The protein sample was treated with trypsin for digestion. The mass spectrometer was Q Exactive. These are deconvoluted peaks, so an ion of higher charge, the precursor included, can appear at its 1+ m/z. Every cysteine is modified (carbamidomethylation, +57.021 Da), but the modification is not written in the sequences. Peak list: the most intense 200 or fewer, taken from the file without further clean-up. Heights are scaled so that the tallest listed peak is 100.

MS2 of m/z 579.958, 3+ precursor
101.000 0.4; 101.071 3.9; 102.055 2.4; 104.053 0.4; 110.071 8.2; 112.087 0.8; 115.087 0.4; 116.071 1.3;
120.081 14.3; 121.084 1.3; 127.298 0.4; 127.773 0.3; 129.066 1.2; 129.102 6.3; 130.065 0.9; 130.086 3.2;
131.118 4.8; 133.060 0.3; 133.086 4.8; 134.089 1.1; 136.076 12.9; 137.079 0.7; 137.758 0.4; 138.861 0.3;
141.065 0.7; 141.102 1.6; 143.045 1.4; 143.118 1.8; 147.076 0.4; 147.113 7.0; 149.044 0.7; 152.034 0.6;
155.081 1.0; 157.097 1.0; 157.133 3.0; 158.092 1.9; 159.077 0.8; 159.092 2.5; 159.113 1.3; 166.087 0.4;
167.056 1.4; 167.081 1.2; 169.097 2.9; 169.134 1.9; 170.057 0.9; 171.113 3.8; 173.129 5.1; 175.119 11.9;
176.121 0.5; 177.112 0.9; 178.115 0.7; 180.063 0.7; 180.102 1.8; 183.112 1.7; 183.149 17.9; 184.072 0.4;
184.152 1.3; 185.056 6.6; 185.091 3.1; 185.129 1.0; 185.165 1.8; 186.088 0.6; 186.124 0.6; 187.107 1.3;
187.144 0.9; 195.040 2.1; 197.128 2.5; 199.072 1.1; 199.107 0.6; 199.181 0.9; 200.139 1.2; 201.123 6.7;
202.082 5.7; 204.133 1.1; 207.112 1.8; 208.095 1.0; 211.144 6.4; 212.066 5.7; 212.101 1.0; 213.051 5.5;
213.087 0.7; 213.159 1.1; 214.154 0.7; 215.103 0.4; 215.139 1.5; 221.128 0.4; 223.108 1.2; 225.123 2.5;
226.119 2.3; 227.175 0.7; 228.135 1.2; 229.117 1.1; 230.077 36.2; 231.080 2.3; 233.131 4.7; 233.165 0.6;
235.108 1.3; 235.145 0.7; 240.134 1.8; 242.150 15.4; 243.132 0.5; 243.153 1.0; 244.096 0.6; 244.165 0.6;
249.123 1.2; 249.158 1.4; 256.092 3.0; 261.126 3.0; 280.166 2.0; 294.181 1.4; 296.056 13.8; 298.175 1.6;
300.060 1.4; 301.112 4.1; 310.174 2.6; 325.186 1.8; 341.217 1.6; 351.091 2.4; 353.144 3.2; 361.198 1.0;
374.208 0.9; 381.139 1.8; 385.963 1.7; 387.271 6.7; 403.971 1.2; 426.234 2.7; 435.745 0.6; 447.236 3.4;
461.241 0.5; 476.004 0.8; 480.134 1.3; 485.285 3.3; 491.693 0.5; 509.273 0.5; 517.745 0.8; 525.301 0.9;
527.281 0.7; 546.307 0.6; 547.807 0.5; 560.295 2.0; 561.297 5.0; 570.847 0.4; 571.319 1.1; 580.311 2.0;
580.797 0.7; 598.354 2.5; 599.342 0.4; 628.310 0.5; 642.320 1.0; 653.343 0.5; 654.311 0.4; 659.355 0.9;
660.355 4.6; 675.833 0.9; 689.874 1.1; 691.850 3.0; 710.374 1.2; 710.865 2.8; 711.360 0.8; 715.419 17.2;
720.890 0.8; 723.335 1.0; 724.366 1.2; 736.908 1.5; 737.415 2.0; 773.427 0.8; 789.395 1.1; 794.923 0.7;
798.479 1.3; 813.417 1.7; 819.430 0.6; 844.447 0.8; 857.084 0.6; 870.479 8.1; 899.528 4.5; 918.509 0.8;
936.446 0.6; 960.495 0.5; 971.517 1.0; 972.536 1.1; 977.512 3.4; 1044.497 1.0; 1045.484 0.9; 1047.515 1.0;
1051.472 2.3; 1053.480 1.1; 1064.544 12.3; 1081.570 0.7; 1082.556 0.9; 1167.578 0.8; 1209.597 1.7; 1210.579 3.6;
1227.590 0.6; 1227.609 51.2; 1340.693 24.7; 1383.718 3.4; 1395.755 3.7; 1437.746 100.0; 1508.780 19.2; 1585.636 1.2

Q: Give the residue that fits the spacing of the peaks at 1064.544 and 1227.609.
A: gap=163.065; residue=tyrosine (Y); residue mass=163.063

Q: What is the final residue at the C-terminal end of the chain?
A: Arginine, symbol R.

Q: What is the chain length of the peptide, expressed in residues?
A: 15 amino acid residues.

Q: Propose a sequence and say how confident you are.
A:
  DNAPIYSFDGRDVLR (0.99)

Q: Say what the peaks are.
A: 112.09 imm. R-17, 120.08 imm. F, 121.08 imm. F+i, 136.08 imm. Y, 137.08 imm. Y+i, 141.10 internal-AP-28, 158.09 y1-17, 169.10 internal-AP, 175.12 y1, 176.12 y1+i, 183.15 internal-PI-28, 184.15 internal-PI-28+i, 185.17 internal-VL-28, 186.09 internal-NA, 187.11 internal-DV-28, 202.08 a2, 207.11 internal-SF-28, 211.14 internal-PI, 212.07 b2-18, 213.05 b2-17, 213.16 internal-VL, 215.10 internal-DV, 230.08 b2, 231.08 b2+i, 235.11 internal-SF, 301.11 b3, 374.21 internal-PIY, 381.14 b4-17, 387.27 y3, 461.24 internal-PIYS, 710.37 y12-18^2, 710.87 y12-17^2, 711.36 y12-17^2+i, 715.42 y6, 723.34 internal-PIYSFD, 813.42 y7-17, 960.50 y8-17, 977.51 y8, 1047.52 y9-17, 1064.54 y9, 1209.60 y10-18, 1210.58 y10-17, 1227.61 y10, 1340.69 y11, 1437.75 y12, 1508.78 y13

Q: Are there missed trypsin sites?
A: The enzyme failed to cut after R11, giving a count of 1.

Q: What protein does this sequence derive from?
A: Collagen alpha-1(XVIII) chain (col18a1a, A0A8M9QJR2), residues 1557 to 1571.

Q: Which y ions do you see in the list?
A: y1, y3, y6, y8, y9, y10, y11, y12 and y13.

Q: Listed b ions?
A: b2 and b3.